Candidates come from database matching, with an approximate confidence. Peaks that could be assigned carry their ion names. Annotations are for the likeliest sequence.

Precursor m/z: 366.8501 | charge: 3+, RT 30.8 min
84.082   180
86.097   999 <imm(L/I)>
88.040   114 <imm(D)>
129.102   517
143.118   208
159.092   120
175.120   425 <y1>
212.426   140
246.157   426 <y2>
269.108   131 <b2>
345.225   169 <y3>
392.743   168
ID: MHEGLDAVAR (0.90)
Mods: none
Elemental formula: C45H75N15O15S
Calculated mass: 1097.5288 Da
Error: -0.3 ppm
Matched intensity: 63%
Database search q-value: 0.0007
Source protein: Argininosuccinate lyase (argH, A0AAD3X464)
Neutral mass: 1097.528 Da
Residues whose order the peaks leave open: M1-H2, E3-A7

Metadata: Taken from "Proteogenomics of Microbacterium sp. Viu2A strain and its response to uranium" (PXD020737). The sample analysed here came from Microbacterium sp. Recorded for this sample: strain: Viu2A. Enzyme: trypsin. Instrument = Q Exactive HF.